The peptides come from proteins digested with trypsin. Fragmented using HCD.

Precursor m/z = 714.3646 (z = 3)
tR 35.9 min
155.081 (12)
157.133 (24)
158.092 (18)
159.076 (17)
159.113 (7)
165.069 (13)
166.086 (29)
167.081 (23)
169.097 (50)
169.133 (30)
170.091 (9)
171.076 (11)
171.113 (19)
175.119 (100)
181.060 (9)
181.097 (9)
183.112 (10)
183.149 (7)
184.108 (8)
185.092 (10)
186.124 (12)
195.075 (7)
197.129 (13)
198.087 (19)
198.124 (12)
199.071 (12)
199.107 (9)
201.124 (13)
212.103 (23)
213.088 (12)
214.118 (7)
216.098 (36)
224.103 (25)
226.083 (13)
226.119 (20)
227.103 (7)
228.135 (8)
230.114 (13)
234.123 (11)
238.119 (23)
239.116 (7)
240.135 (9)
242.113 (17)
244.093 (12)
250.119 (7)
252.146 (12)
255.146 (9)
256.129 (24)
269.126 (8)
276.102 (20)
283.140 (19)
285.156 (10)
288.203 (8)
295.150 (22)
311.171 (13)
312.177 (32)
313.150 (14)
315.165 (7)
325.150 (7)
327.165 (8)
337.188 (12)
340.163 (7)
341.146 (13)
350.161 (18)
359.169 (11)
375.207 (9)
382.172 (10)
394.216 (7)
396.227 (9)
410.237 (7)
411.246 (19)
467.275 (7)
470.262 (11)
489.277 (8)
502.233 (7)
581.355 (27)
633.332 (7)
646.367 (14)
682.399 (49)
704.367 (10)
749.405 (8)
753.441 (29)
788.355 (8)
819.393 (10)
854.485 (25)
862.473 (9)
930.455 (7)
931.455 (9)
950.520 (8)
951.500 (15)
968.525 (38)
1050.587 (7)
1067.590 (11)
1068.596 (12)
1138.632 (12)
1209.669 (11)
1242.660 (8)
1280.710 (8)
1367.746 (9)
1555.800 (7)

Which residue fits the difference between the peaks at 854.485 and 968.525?
Gap: 114.040 | Match: asparagine (N) | Residue mass: 114.043

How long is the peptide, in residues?
Peptide length = 22 residues.

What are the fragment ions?
175.12  y1
312.18  y2
411.25  y3
581.36  y5
682.40  y6
753.44  y7
854.49  y8
968.53  y9
1067.59  y10
1138.63  y11
1209.67  y12
1280.71  y13
1367.75  y14
242.11  b3
313.15  b4
158.09  y1-NH3
295.15  y2-NH3
394.22  y3-NH3
950.52  y9-H2O
951.50  y9-NH3
224.10  b3-H2O
382.17  b5-H2O
214.12  a3
285.16  a4
212.10  int. SAA-H2O
230.11  int. SAA
238.12  int. SPA-H2O
256.13  int. SPA
315.17  int. VNT
502.23  int. PASVM(+15.99)
1068.60  y10 isotope

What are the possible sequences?
GSPASVM(+15.99)QSAAAVNTATGLVHR - 0.99

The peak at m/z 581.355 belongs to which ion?
The ion at m/z 581.355 is y5, corresponding to the last 5 residues (GLVHR), charge 1+.

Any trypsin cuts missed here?
There are none.

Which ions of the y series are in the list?
y1, y2, y3, y5, y6, y7, y8, y9, y10, y11, y12, y13 and y14.

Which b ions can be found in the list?
b3 and b4.